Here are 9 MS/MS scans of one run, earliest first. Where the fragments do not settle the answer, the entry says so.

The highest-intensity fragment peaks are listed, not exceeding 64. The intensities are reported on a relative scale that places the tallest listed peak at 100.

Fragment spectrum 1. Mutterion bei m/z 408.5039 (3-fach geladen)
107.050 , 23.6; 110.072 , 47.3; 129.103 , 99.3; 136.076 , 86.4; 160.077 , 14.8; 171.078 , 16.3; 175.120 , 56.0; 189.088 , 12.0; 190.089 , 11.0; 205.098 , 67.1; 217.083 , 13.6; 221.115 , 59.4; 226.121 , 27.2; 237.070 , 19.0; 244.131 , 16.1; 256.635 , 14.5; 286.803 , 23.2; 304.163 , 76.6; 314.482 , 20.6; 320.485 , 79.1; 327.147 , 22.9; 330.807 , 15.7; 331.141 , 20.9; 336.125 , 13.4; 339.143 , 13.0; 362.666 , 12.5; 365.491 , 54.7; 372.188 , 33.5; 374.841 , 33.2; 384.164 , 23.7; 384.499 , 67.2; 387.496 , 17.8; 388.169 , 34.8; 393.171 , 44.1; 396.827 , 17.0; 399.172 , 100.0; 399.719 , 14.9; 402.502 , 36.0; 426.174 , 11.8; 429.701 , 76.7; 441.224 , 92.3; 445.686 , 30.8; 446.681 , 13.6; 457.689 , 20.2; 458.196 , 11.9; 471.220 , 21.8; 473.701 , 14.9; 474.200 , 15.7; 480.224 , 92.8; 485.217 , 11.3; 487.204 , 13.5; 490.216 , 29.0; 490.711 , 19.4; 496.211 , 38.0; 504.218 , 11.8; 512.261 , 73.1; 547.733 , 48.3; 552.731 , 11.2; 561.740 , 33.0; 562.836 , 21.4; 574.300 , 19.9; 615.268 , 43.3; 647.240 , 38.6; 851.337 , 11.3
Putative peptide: unknown

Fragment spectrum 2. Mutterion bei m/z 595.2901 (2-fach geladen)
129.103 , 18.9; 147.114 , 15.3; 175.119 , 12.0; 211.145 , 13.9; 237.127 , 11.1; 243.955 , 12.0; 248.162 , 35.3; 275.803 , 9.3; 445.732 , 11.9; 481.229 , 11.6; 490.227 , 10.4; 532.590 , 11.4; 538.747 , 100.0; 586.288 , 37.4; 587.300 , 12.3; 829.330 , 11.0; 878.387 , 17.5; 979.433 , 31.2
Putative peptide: LPTDEDRDTK [0.90]
Mods: none
Error: +2.9 ppm
Matched intensity: 73%
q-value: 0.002
Order not shown by the fragments: D4-D8
Annotation: 147.114 y(1) | 248.162 y(2) | 878.387 y(7) | 979.433 y(8) | 490.227 y(8)^2+ | 538.747 y(9)^2+ | 211.145 b(2) | 129.103 y(1)-H2O | 586.288 precursor-H2O^2+

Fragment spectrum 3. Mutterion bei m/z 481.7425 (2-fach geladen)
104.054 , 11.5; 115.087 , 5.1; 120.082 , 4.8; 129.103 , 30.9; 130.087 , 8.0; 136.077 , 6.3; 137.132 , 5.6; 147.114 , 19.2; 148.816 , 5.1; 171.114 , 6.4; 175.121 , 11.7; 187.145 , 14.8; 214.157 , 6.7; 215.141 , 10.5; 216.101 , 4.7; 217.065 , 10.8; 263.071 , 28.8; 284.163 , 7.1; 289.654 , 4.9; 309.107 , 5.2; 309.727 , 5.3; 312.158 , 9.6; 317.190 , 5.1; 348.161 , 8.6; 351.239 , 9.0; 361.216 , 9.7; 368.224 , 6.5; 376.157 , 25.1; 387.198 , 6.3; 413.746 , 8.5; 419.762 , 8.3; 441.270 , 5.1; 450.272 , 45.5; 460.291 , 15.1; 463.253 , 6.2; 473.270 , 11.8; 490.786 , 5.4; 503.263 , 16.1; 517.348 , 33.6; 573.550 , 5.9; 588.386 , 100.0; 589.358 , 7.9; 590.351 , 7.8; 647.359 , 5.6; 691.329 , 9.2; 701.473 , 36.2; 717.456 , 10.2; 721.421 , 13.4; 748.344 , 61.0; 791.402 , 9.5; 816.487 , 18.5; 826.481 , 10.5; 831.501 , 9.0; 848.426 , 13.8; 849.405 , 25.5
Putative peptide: LTGGMGEAAR [0.80]
Annotation: 175.121 y(1) | 317.190 y(3) | 503.263 y(5) | 691.329 y(7) | 748.344 y(8) | 849.405 y(9) | 215.141 b(2) | 187.145 a(2) | 104.054 immonium M
Another precursor seems to contribute: M(ox)DIATLRK/2 at m/z 482.27, with 147.114 y(1) | 263.071 b(2) | 376.157 b(3) | 517.348 y(4) | 588.386 y(5) | 701.473 y(6)

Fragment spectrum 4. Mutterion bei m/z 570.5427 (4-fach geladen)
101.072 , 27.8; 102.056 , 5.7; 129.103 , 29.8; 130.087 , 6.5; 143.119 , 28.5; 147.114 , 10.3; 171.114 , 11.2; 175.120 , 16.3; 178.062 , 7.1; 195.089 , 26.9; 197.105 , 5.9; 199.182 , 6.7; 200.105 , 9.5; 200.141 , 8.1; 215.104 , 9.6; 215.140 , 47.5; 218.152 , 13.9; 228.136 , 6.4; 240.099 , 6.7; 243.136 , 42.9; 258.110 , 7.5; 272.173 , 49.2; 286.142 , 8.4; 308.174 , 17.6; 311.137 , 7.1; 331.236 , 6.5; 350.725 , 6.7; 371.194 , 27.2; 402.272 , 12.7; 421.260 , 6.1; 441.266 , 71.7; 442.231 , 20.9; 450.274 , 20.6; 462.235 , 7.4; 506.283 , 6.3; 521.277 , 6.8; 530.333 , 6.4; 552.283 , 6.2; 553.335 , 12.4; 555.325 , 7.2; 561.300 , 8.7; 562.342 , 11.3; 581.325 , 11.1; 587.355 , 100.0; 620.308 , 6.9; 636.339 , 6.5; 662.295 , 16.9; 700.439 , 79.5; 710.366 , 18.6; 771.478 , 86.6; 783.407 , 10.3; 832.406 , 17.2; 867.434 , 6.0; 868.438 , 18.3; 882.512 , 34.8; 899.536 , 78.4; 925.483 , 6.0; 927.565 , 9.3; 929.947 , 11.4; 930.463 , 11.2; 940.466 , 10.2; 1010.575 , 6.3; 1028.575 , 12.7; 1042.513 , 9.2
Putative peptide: no reliable match

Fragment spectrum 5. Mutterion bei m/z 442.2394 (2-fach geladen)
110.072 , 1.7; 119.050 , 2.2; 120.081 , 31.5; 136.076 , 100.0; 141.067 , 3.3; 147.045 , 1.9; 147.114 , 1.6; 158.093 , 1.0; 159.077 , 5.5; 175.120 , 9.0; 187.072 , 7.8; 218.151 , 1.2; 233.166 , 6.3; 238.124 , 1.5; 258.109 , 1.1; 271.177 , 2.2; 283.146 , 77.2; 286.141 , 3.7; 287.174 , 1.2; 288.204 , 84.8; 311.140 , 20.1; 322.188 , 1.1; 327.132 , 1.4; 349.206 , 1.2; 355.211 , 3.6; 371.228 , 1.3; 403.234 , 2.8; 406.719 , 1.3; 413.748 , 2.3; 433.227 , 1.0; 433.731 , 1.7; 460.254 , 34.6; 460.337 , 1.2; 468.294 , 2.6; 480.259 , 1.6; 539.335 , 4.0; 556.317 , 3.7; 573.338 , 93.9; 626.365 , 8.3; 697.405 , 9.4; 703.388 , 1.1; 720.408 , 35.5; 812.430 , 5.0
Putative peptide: YFIGDIR [0.98]
Mods: none
Error: +4.9 ppm
Matched intensity: 86%
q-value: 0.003
Order not shown by the fragments: none
Annotation: 175.120 y(1) | 288.204 y(2) | 403.234 y(3) | 460.254 y(4) | 573.338 y(5) | 287.174 y(5)^2+ | 720.408 y(6) | 311.140 b(2) | 158.093 y(1)-NH3 | 271.177 y(2)-NH3 | 556.317 y(5)-NH3 | 283.146 a(2) | 433.731 precursor-NH3^2+ | 286.141 IGD internal | 120.081 immonium F | 136.076 immonium Y

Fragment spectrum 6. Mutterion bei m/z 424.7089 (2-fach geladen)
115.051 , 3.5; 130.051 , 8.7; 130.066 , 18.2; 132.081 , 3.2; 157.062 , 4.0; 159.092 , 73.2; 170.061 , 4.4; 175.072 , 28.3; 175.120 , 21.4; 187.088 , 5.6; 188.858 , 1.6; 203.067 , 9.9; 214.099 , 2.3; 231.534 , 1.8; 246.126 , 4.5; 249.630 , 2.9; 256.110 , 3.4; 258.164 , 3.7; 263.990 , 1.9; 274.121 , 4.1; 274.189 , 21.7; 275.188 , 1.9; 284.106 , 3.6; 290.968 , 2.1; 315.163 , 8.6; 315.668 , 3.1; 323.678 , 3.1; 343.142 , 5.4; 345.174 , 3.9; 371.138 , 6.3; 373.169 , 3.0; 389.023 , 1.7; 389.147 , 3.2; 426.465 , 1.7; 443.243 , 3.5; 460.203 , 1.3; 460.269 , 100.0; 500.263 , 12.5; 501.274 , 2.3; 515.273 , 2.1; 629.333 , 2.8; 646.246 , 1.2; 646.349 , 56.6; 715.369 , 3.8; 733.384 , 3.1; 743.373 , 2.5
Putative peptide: none found

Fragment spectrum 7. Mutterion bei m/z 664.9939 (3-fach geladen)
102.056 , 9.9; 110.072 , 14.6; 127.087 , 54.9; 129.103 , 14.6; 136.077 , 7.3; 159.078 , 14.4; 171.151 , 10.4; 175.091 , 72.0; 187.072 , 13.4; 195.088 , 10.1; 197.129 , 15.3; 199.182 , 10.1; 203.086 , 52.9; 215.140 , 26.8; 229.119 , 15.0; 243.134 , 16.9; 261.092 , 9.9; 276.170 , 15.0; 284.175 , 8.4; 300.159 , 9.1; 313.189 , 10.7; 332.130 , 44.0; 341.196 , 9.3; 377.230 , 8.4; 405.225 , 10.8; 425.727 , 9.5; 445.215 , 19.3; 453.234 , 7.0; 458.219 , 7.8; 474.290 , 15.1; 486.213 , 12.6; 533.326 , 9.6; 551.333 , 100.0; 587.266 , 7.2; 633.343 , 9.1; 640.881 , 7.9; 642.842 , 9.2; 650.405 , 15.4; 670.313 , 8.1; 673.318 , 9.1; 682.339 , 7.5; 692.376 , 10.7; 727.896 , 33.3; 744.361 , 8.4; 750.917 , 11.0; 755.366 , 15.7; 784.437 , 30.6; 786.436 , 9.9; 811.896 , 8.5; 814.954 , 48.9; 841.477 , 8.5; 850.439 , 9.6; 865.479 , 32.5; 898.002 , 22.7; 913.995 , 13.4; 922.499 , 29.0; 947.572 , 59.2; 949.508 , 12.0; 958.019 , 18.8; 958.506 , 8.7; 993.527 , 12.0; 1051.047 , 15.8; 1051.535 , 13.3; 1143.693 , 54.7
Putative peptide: no peptide assigned
Seems to contain ions of: AMELLDAANTGAYGHPVPTVVPLGHK/4 at m/z 665.35, with 203.086 b(2) | 332.130 b(3) | 445.215 b(4) | 551.333 y(5) | 673.318 b(6) | 744.361 b(7) | 947.572 y(9) | 1143.693 y(11)

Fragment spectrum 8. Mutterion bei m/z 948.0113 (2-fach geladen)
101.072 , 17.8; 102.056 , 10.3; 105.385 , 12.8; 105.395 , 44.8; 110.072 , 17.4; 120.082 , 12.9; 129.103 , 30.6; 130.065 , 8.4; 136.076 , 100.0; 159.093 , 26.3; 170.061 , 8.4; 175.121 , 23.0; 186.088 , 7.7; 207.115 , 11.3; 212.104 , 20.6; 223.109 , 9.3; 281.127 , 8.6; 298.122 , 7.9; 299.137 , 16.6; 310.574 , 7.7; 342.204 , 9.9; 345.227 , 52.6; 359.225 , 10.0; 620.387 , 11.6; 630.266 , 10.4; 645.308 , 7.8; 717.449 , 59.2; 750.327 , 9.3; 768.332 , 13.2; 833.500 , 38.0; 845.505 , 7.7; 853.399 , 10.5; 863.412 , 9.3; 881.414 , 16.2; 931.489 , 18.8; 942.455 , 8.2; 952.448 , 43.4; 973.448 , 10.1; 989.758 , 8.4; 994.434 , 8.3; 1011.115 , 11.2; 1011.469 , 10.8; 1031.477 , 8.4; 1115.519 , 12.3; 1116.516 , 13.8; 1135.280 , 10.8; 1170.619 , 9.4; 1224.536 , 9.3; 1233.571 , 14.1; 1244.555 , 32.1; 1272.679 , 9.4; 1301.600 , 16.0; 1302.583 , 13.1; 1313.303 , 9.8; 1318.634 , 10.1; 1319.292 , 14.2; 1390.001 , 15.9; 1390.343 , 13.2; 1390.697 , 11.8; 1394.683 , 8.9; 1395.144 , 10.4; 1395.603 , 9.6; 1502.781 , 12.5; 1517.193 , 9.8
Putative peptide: not identified

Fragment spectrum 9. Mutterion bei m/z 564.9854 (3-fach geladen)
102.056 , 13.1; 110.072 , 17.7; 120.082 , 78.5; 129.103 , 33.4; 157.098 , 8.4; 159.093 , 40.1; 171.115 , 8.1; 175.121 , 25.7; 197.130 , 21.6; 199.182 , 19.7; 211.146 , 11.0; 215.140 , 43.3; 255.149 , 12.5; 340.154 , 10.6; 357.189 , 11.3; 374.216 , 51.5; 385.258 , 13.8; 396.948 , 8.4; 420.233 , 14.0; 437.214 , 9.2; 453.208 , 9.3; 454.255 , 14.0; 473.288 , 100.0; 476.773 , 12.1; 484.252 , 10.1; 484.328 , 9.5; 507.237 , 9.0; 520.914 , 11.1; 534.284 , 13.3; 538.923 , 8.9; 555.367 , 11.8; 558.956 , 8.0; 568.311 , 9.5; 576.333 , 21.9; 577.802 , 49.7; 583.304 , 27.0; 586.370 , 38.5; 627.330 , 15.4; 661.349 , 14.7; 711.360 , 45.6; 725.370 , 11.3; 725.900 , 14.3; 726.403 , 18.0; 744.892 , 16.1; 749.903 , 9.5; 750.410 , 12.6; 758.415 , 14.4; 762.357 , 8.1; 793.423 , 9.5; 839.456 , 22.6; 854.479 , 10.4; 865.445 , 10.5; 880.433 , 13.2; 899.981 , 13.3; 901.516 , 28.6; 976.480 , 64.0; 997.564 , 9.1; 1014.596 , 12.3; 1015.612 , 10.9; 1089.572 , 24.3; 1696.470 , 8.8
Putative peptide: ELDAIHLSDLLVQAR [0.99]
Mods: none
Error: +8.1 ppm
Matched intensity: 42%
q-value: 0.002
Order not shown by the fragments: E1-L2, D3-I5, S8-L10, Q13-A14
Annotation: 175.121 y(1) | 374.216 y(3) | 473.288 y(4) | 586.370 y(5) | 901.516 y(8) | 1014.596 y(9) | 576.333 y(10)^2+ | 725.900 y(13)^2+ | 357.189 y(3)-NH3 | 997.564 y(9)-NH3 | 340.154 b(3)-H2O | 976.480 b(9)-H2O | 1089.572 b(10)-H2O | 102.056 a(1) | 215.140 a(2) | 437.214 DAIH internal | 453.208 HLSD internal | 110.072 immonium H | 726.403 y(13)^2+ iso1

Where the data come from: Sample details: material: cells; genotype: wild type; treatment: electron donor: methanol; dose: 20 mM; medium: sulfate basal medium with cobalt and vitamin B12; time: mid-exponential phase. Cleaved with trypsin. Acquired on Orbitrap Exploris 480 with HCD.